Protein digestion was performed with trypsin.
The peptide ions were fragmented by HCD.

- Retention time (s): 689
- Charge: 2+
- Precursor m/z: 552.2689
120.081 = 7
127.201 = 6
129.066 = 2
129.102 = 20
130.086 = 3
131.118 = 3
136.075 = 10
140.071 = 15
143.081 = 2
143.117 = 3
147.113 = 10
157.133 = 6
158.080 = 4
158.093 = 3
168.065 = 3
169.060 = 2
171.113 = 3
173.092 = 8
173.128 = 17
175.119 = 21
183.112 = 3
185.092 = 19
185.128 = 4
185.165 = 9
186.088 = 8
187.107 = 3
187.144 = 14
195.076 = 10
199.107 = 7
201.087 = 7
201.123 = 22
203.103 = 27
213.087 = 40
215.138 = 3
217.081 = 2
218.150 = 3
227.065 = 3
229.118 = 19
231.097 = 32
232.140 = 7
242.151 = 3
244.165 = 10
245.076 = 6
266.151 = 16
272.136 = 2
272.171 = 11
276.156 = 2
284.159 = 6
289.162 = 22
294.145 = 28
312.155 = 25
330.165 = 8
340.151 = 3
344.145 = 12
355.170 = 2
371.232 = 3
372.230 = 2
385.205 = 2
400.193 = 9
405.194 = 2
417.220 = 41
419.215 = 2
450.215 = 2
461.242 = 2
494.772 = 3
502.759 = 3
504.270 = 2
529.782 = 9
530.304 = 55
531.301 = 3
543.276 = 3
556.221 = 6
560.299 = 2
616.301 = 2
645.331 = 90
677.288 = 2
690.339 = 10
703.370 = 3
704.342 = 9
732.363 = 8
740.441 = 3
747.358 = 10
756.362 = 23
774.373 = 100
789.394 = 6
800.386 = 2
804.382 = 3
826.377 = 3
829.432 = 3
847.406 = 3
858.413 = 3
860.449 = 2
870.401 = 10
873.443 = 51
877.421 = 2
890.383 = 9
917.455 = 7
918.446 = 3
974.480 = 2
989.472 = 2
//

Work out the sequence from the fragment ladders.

Precursor m/z 552.2689 at 2+ works out to 1102.523 Da neutral mass.

y ladder, starting at 19.018 for water plus a proton, read from the C-terminus:
y1 175.119: +156.101 = R
y2 289.162: +114.043 = N
y3 417.220: +128.058 = Q
y4 530.304: +113.084 = L/I
y5 645.331: +115.027 = D
y6 774.373: +129.042 = E
y7 873.443: +99.070 = V
Step from the last y ion to MH+: 230.09 = a gap that could be E + T

For the b series, read from the N-terminus and start from a proton (1.007):
b2 231.097: +230.090 = a gap that could be E + T, or M + V
b3 330.165: +99.068 = V

Together the steps give <230.090>VEDLQNR, with each open stretch written as its mass. Leu and Ile weigh the same, so both are written L.

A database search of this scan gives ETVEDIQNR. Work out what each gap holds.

230.090 = ET (calculated 230.090)
Whole peptide: calculated 1102.525 Da, measured 1102.523.

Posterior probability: 0.99
Annotated peaks: [(774.373, "y6"), (645.331, "y5"), (530.304, "y4"), (873.443, "y7"), (417.220, "y3"), (213.087, "b2-H2O"), (231.097, "b2"), (203.103, "a2"), (312.155, "b3-H2O"), (756.362, "y6-H2O"), (289.162, "y2"), (201.123, "TV internal"), (175.119, "y1"), (229.118, "VE internal"), (173.128, "TV-CO internal"), (344.145, "VED internal"), (400.193, "y3-NH3"), (330.165, "b3"), (245.076, "ED internal"), (556.221, "b5-H2O"), (183.112, "TV-H2O internal"), (158.093, "y1-NH3"), (227.065, "ED-H2O internal"), (242.151, "IQ internal"), (217.081, "ED-CO internal"), (272.136, "y2-NH3")]